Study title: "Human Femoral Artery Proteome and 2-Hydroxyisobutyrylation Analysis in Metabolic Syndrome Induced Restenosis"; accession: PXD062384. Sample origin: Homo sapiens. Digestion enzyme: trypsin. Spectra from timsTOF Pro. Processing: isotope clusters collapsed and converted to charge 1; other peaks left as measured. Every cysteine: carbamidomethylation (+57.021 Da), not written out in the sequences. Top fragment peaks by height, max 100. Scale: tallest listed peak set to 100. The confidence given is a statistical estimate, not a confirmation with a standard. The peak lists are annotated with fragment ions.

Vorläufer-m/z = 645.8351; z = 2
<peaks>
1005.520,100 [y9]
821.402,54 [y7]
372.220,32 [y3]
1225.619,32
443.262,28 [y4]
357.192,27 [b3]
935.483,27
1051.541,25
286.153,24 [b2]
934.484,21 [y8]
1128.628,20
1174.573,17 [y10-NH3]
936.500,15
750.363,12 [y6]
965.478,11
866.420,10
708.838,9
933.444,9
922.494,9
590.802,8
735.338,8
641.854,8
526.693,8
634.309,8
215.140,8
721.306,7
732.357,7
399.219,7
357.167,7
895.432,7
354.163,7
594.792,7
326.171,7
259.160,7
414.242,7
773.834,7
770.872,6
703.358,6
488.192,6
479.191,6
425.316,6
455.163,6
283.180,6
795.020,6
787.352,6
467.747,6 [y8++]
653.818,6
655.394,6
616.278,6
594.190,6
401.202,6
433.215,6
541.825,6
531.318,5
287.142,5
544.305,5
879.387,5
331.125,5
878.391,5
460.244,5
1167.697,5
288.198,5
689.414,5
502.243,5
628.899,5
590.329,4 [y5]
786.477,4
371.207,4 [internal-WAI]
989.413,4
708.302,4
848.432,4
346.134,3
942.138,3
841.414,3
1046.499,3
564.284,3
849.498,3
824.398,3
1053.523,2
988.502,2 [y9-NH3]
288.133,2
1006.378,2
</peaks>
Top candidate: VWAIACFAPQK
Probability: 0.99
Modifications: only the fixed ones | Elemental formula: C61H91N15O14S | Precursor mass error: -2.6 ppm | Intensity explained: 41% | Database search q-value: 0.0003 | Observed mass: 1289.656 Da